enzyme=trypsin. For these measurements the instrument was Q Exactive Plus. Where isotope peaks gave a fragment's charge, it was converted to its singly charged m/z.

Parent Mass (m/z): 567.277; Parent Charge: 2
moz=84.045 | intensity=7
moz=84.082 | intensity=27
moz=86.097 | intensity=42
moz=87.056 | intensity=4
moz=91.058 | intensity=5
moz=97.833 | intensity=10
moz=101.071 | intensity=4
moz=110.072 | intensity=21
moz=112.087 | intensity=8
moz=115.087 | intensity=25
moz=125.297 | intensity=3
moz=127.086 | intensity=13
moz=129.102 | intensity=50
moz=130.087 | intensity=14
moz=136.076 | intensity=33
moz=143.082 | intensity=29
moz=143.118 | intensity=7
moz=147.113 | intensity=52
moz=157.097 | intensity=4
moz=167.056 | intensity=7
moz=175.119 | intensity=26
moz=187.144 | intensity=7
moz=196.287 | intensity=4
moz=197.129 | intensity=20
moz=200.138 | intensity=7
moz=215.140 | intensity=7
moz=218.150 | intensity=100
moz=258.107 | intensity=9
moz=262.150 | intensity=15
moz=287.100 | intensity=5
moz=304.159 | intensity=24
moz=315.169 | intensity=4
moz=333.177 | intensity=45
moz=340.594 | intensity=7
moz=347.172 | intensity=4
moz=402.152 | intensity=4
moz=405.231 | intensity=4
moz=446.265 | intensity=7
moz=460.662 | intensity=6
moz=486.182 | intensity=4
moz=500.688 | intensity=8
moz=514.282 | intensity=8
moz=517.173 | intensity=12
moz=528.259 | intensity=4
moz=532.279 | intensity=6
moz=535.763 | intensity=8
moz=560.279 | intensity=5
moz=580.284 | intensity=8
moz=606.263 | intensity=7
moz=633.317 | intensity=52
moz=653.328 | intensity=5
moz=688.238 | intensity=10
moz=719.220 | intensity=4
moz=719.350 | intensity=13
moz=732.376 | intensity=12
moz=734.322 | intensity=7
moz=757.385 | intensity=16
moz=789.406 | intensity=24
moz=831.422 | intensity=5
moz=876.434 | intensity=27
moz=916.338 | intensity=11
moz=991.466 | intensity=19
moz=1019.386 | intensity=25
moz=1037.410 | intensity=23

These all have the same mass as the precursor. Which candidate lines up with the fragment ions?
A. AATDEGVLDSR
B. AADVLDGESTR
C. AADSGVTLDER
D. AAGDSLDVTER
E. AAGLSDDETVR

Answer C: AADSGVTLDER. Matched ions (b and y): 5 for A, 5 for B, 10 for C, 5 for D and 4 for E.

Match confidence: 99%
Assignments:
633.317 y(5)
86.097 imm(L/I)
143.082 b(2)
876.434 y(8)
175.119 y(1)
115.087 a(2)
304.159 y(2)
789.406 y(7)
991.466 y(9)
732.376 y(6)
258.107 b(3)
112.087 imm(R-NH3)
84.045 imm(E-H2O)
532.279 y(4)